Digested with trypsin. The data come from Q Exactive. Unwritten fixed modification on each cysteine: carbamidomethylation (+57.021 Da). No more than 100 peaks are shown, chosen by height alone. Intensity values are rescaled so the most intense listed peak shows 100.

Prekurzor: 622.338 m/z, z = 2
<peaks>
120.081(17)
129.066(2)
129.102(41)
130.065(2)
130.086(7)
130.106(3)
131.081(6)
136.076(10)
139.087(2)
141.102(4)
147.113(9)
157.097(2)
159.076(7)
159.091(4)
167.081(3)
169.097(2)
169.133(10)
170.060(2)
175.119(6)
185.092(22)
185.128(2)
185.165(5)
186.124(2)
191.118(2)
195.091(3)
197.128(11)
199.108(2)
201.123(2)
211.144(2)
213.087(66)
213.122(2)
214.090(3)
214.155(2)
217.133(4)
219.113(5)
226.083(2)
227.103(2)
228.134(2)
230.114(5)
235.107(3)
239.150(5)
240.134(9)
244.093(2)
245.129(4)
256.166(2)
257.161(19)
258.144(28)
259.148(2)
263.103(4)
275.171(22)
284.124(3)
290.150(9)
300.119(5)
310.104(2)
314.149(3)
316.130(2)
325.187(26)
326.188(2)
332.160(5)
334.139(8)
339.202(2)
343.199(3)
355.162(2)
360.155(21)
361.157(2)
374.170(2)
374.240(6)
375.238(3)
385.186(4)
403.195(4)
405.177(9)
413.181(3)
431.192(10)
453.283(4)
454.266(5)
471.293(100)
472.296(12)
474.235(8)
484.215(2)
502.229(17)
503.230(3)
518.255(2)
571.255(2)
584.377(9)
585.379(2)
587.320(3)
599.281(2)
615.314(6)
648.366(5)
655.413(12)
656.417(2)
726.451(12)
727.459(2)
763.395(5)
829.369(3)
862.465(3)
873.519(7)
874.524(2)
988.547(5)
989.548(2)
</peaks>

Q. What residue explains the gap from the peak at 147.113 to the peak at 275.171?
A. The distance between the peaks is 128.058, which fits the residue mass of glutamine (Q), 128.059.

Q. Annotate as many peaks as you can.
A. imm F (120.081); y(1)-H2O (129.102); y(1)-NH3 (130.086); y(1)-H2O 13C (130.106); a(2) (131.081); y(1) (147.113); b(2) (159.076); a(3) (228.134); int AAI (256.166); y(2)-H2O (257.161); y(2)-NH3 (258.144); y(2)-NH3 13C (259.148); y(2) (275.171); int FAA (290.150); int SPD (300.119); int PVQ (325.187); int PVQ 13C (326.188); int DFA (334.139); int PDF (360.155); int PDF 13C (361.157); y(3) (374.240); int DFAA (405.177); int PDFA (431.192); y(4)-H2O (453.283); y(4)-NH3 (454.266); y(4) (471.293); y(4) 13C (472.296); int PDFAA (502.229); int PDFAA 13C (503.230); b(6)-H2O (571.255); y(5) (584.377); y(5) 13C (585.379); int PDFAAI (615.314); y(6) (655.413); y(6) 13C (656.417); y(7) (726.451); y(7) 13C (727.459); y(8) (873.519); y(8) 13C (874.524); y(9) (988.547); y(9) 13C (989.548)

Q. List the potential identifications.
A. ASPDFAAIPVQK
Probability correct: 99%